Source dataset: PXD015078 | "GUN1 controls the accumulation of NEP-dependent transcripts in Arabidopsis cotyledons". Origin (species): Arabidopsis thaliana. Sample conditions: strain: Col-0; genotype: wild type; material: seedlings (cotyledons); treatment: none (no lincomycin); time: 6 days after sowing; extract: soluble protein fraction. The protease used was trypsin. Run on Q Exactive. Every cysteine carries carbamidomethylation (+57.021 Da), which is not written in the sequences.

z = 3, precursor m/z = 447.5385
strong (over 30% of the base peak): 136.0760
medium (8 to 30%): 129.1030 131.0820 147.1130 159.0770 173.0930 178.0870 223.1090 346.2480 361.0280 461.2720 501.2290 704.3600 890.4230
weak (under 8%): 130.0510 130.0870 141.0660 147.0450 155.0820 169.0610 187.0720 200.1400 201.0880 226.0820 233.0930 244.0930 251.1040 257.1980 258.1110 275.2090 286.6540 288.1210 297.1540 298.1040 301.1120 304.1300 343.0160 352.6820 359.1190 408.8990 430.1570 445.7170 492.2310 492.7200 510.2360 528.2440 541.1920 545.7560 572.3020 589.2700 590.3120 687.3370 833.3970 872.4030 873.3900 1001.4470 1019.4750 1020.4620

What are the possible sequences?
YSAEGENEDAKK, 99%

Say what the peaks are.
147.1130 [y1], 275.2090 [y2], 346.2480 [y3], 461.2720 [y4], 590.3120 [y5], 704.3600 [y6], 352.6820 [y6(2+)], 833.3970 [y7], 890.4230 [y8], 445.7170 [y8(2+)], 1019.4750 [y9], 510.2360 [y9(2+)], 545.7560 [y10(2+)], 589.2700 [y11(2+)], 251.1040 [b2], 129.1030 [y1-H2O], 130.0870 [y1-NH3], 257.1980 [y2-H2O], 572.3020 [y5-H2O], 286.6540 [y5-H2O(2+)], 687.3370 [y6-NH3], 872.4030 [y8-H2O], 873.3900 [y8-NH3], 1001.4470 [y9-H2O], 501.2290 [y9-H2O(2+)], 233.0930 [b2-H2O], 304.1300 [b3-H2O], 223.1090 [a2], 131.0820 [internal SA-CO], 141.0660 [internal SA-H2O], 159.0770 [internal SA], 169.0610 [internal EG-H2O], 173.0930 [internal AE-CO], 187.0720 [internal EG], 200.1400 [internal AK], 201.0880 [internal AE], 226.0820 [internal EN-H2O], 244.0930 [internal EN], 258.1110 [internal AEG], 288.1210 [internal SAE], 301.1120 [internal GEN], 359.1190 [internal NED], 430.1570 [internal EGEN], 136.0760 [imm Y]

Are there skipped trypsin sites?
Number missed: 1, directly after K11.

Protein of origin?
Fructose-bisphosphate aldolase 3, chloroplastic (FBA3, Q9ZU52), residues 371 to 382 (other genes whose proteins hold it: 1).

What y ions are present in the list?
y1, y2, y3, y4, y5, y6, y7, y8, y9, y10 and y11.